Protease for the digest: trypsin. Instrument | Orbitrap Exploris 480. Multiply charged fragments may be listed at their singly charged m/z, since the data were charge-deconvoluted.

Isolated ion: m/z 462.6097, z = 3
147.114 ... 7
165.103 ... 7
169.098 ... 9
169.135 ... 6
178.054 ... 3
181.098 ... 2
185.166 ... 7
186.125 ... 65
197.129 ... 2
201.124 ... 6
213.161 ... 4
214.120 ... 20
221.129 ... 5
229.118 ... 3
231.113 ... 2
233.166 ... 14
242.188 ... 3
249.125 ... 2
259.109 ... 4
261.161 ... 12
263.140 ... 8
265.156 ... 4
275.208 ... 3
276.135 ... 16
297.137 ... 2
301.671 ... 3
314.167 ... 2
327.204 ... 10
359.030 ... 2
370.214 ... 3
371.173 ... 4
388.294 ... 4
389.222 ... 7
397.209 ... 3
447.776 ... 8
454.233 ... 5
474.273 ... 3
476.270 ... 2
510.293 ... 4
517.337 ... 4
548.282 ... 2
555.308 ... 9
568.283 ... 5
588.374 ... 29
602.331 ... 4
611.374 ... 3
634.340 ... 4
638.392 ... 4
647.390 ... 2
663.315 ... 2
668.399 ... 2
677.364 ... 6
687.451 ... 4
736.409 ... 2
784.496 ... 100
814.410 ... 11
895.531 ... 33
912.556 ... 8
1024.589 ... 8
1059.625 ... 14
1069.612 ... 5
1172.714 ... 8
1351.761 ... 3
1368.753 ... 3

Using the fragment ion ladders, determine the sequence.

The 3+ precursor ion, m/z 462.6097, has neutral mass 1384.807 Da.

y ions in order from the C-terminus, measured from water plus a proton (19.018):
y1 147.114: +128.096 = K
y2 275.208: +128.094 = K
y3 388.294: +113.086 = L/I
y4 517.337: +129.043 = E
y5 588.374: +71.037 = A
y7 784.496: +196.122 = a mass that would fit P + V
y8 912.556: +128.060 = Q
y9 1059.625: +147.069 = F
y10 1172.714: +113.089 = L/I
Gap from the last y ion to MH+: 213.10 = a mass that would fit N + V

Start at 1.007 (a proton) and follow the b series from the N-terminus:
b2 214.120: +213.113 = a mass that would fit G + R, or N + V
b3 327.204: +113.084 = L/I
b4 474.273: +147.069 = F
b5 602.331: +128.058 = Q

So far the sequence reads <gap 213.113>LFQ<gap 196.122>AELKK, with masses in place of the unread parts. L = Leu or Ile.

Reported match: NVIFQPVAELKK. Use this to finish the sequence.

213.113: NV, 213.111 by calculation
196.122: PV, 196.121 by calculation
Calculated mass 1384.808 Da; observed 1384.807 Da.

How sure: near certain
Marked peaks: 784.496 is y7, 186.125 is a2, 895.531 is y8-NH3, 588.374 is y5, 214.120 is b2, 276.135 is int(FQ), 233.166 is int(IF-CO), 1059.625 is y9, 261.161 is int(IF), 327.204 is b3, 447.776 is y8-H2O 2+, 1172.714 is y10, 912.556 is y8, 147.114 is y1, 389.222 is int(IFQ), 185.166 is int(VI-CO), 169.135 is int(PV-CO), 517.337 is y4, 638.392 is int(PVAELK), 388.294 is y3, 602.331 is b5, 510.293 is int(PVAEL), 213.161 is int(VI), 397.209 is int(PVAE), 275.208 is y2, 242.188 is int(LK), 474.273 is b4, 197.129 is int(PV)